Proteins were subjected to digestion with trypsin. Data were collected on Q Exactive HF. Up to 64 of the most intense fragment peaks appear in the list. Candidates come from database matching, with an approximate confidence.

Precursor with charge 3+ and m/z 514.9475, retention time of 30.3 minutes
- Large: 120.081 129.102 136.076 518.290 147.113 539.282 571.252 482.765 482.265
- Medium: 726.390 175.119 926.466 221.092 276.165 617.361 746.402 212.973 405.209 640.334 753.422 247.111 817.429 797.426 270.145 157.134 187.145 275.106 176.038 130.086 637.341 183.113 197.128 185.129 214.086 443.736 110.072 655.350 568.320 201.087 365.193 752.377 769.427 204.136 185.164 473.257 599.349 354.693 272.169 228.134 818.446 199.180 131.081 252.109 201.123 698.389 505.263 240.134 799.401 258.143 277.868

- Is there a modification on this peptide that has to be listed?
  None.

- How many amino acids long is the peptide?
  A total of 15 residues.

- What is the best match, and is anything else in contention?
  #1 SRPVGASAAEVIETR [high]

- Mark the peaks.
  y4 = 518.290; b8 = 726.390; y1 = 175.119; b10 = 926.466; y2 = 276.165; y5 = 617.361; y6 = 746.402; y3 = 405.209; b9 = 797.426; b7-18 = 637.341; b7 = 655.350; b6 = 568.320; y6-17^2 = 365.193; a9 = 769.427; y5-18 = 599.349; b8-18^2 = 354.693; internal VGA = 228.134; a8 = 698.389